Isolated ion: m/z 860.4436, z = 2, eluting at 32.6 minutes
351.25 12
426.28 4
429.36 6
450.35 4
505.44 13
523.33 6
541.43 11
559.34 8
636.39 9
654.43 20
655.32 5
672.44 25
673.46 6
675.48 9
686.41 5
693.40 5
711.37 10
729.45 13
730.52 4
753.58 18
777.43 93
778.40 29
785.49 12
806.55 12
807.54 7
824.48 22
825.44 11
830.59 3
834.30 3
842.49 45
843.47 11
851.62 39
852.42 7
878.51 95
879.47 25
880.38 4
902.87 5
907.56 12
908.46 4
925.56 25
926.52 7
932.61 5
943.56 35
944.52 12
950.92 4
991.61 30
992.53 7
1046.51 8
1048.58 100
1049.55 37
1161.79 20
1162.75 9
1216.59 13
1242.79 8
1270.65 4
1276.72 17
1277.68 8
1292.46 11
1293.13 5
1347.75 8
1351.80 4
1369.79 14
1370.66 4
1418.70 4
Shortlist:
#1 TLSAADIGLTPDDVGFK: 0.99
PTMs: none; Elemental formula: C76H122N18O27; Monoisotopic mass: 1718.8727 Da; Precursor error: -0.0 ppm; Intensity explained: 84%; Backbone bonds with an ion: 11 of 16; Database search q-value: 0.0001; Measured neutral mass: 1718.873 Da; Order taken from the database: T1-L2, P11-D13, G15-K17
Ion assignments:
351.25 12 y3
426.28 4 b5-H2O
429.36 6 unknown
450.35 4 y4
505.44 13 unknown
523.33 6 unknown
541.43 11 b6-H2O
559.34 8 b6
636.39 9 unknown
654.43 20 b7-H2O
655.32 5 b7-H2O+i
672.44 25 b7
673.46 6 b7+i
675.48 9 unknown
686.41 5 unknown
693.40 5 unknown
711.37 10 b8-H2O
729.45 13 b8
730.52 4 b8+i
753.58 18 y15(2+)
777.43 93 y7
778.40 29 y7+i
785.49 12 unknown
806.55 12 unknown
807.54 7 unknown
824.48 22 b9-H2O
825.44 11 b9-H2O+i
830.59 3 unknown
834.30 3 unknown
842.49 45 b9
843.47 11 b9+i
851.62 39 precursor-H2O(2+)
852.42 7 unknown
878.51 95 y8
879.47 25 y8+i
880.38 4 unknown
902.87 5 unknown
907.56 12 unknown
908.46 4 unknown
925.56 25 b10-H2O
926.52 7 b10-H2O+i
932.61 5 unknown
943.56 35 b10
944.52 12 b10+i
950.92 4 unknown
991.61 30 y9
992.53 7 y9+i
1046.51 8 unknown
1048.58 100 y10
1049.55 37 y10+i
1161.79 20 y11
1162.75 9 y11+i
1216.59 13 unknown
1242.79 8 a13
1270.65 4 b13
1276.72 17 y12
1277.68 8 y12+i
1292.46 11 unknown
1293.13 5 unknown
1347.75 8 y13
1351.80 4 b14-H2O
1369.79 14 b14
1370.66 4 b14+i
1418.70 4 y14

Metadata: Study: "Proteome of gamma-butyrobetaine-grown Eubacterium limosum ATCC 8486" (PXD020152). Source species: Eubacterium limosum. Conditions of this sample: strain: ATCC 8486; genome: CP019962.1; material: cells; treatment: gamma-butyrobetaine as growth substrate; dose: 50 mM; medium: defined anaerobic low salt medium. Proteins were digested with trypsin. Instrument of acquisition: Orbitrap Fusion. The fragment scans are low resolution (about ±0.5 m/z).